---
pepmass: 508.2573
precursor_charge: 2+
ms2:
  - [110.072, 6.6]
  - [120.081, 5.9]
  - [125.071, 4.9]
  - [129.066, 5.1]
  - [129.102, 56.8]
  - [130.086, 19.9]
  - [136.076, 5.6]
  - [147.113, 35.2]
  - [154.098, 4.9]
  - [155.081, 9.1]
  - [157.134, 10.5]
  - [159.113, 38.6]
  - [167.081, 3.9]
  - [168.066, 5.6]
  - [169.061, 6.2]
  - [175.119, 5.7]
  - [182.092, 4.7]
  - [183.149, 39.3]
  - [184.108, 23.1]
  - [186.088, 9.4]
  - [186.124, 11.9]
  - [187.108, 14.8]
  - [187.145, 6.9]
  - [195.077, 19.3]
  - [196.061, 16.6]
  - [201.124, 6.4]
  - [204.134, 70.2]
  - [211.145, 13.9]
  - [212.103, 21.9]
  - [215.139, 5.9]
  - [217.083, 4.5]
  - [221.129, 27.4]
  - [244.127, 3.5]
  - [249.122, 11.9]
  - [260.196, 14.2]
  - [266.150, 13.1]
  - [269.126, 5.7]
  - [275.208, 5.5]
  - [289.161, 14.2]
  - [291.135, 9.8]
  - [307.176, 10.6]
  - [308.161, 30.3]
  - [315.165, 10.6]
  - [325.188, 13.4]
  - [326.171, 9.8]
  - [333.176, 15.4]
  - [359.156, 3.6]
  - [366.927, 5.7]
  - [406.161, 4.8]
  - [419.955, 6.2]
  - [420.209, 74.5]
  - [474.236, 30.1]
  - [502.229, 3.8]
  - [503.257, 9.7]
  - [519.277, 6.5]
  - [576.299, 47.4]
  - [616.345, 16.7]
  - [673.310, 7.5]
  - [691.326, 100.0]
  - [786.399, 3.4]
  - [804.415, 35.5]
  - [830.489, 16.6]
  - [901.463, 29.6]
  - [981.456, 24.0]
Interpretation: NPLDGVSEGK
ID confidence: almost certain
Alternative assignments: nothing close
Molecular formula: C42H70N12O17 | Theoretical neutral mass: 1014.4982 Da | Error: +1.8 ppm | Source protein: Aryl-phospho-beta-D-glucosidase BglC (bglC, P42403) | Protein's organism: Bacillus subtilis | Observed mass: 1014.500 Da | Order not shown by the fragments: none
Assignments: 129.102 y(1)-H2O, 130.086 y(1)-NH3, 147.113 y(1), 183.149 int. PL-CO, 184.108 a(2), 186.124 y(2)-H2O, 187.108 y(2)-NH3, 195.077 b(2)-NH3, 204.134 y(2), 211.145 int. PL, 212.103 b(2), 217.083 int. SE, 244.127 int. GVS, 307.176 b(3)-H2O, 308.161 b(3)-NH3, 315.165 y(3)-H2O, 325.188 b(3), 326.171 int. PLD, 333.176 y(3), 359.156 int. DGVS, 420.209 y(4), 519.277 y(5), 576.299 y(6), 673.310 y(7)-H2O, 691.326 y(7), 786.399 y(8)-H2O, 804.415 y(8), 901.463 y(9)

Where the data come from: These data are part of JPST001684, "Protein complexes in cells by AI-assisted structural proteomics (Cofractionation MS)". Species: Bacillus subtilis subsp. subtilis str. 168. Recorded for this sample: strain: 168. Peptides were generated by digestion with trypsin. Spectrometer: Q Exactive.